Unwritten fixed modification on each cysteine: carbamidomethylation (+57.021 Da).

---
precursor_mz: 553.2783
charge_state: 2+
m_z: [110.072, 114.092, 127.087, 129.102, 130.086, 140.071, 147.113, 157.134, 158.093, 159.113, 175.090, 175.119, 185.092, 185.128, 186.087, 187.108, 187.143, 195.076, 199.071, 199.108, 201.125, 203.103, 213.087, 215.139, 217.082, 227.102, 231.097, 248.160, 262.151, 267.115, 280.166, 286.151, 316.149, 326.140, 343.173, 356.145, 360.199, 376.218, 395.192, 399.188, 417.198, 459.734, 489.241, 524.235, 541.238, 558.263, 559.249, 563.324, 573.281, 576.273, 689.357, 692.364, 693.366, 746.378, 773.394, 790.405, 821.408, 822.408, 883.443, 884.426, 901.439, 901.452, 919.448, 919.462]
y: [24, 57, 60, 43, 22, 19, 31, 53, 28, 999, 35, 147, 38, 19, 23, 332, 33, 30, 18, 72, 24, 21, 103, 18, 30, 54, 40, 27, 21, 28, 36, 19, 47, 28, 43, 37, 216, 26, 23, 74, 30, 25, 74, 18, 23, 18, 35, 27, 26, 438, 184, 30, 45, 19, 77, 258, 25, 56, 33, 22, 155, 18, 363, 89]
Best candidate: SVETISEGQR (prob. 99%)
Modifications: none; Error: +0.8 ppm; Bond coverage: 7 of 9; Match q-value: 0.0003; Observed mass: 1104.542 Da; Stretches of unproven order: S1-V2, G8-Q9
Peaks accounted for: y1-NH3 at 158.093, a2 at 159.113, y1 at 175.119, int(GQ) at 186.087, b2 at 187.108, int(TI-CO) at 187.143, int(SE-H2O) at 199.071, int(IS) at 201.125, int(ET-CO) at 203.103, int(ET-H2O) at 213.087, int(TI) at 215.139, int(SE) at 217.082, int(ET) at 231.097, y2-NH3 at 286.151, b3 at 316.149, y3-NH3 at 343.173, y3 at 360.199, b4-H2O at 399.188, b4 at 417.198, y4 at 489.241, y5-H2O at 558.263, y5-NH3 at 559.249, y5 at 576.273, y6 at 689.357, y7 at 790.405, y8-H2O at 901.439, y8 at 919.448

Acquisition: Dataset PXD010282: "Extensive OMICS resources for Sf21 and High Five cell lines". Organisms in this study: Spodoptera frugiperda and Trichoplusia ni. The sample: strain: Sf21; material: cells; extract: tryptic peptides, high pH reversed-phase prefractionated; method: MaxQuant Andromeda peak list, HCD FTMS. Peptides were generated by digestion with trypsin. The software merged each recognised isotope cluster into one peak at charge 1.